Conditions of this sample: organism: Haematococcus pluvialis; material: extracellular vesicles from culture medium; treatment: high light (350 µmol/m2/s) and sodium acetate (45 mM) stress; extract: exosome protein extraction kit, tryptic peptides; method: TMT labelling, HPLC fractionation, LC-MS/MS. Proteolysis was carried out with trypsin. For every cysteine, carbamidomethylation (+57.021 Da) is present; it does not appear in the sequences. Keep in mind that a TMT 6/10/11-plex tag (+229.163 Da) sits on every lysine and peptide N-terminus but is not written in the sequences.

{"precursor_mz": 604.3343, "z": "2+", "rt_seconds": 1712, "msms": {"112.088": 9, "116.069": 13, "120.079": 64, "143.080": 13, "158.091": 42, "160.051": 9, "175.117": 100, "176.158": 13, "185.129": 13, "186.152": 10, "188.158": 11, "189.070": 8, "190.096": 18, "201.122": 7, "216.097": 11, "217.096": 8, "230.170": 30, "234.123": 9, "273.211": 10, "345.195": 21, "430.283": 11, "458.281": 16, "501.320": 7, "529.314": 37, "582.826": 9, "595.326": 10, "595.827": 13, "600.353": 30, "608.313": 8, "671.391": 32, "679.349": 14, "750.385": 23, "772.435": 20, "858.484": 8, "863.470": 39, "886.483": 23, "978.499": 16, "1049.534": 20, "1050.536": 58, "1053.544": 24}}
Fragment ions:
mz,ion
175.117,y1 +R
608.313,y5
679.349,y6 +A
750.385,y7 +A
863.470,y8 +L
345.195,b1 +D
458.281,b2 +L
529.314,b3 +A
600.353,b4 +A
671.391,b5 +A
772.435,b6 +T
886.483,b7 +N
158.091,y1-NH3
430.283,a2
501.320,a3
858.484,a7
595.326,precursor-H2O++
595.827,precursor-NH3++
143.080,int. AA
185.129,int. LA
216.097,int. TN
112.088,imm. R-NH3
120.079,imm. F
230.170,whole tag
Suggested sequence: DLAAATNFR [99%]
Calculated mass: 1206.6560 Da | Error: -1.6 ppm | Explained intensity: 71% | Backbone bonds with an ion: 8 of 8 | Order not shown by the fragments: none